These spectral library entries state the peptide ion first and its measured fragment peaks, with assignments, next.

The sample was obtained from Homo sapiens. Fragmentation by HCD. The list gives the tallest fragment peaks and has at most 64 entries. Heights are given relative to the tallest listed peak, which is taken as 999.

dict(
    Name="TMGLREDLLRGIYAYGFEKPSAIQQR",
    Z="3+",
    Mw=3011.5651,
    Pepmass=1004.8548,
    mz_array=np.array([129.1020,136.0754,143.1179,171.1125,175.1186,235.1069,240.1322,289.1543,303.1746,334.1751,377.2183,405.2126,431.2342,462.2320,497.2015,540.2792,544.3199,568.2792,625.2932,630.8361,654.3264,702.3928,712.3687,742.4556,747.8853,754.3370,772.3617,799.4406,821.4542,829.4176,885.4722,899.4288,901.4032,905.4760,905.9663,914.4716,927.5353,940.5062,972.9521,985.5422,996.4465,996.9609,1056.5793,1185.6199,1203.6442,1260.6682,1423.7302,1494.7578]),
    intensity_array=np.array([27,97,13,12,49,12,14,14,14,81,15,74,24,11,11,20,11,16,16,30,11,11,34,57,38,11,13,208,14,45,13,12,15,10,18,999,62,12,42,25,15,16,52,976,27,81,35,13]),
    ion=["","imm(Y)","GL-CO internal","GL internal","y1","YA internal","","","y2","GIY internal","","FEK internal","y3","GFEK internal","YGFE internal","","y4","","","y11 2+","","y6","y12 2+","","y13 2+","","","y7","","y14 2+","","b8-NH3","","b16 2+","y16-NH3 2+","y16 2+","y8","","","","","","y9","","y10","y11","y12","y13"]
)
P(correct): 90%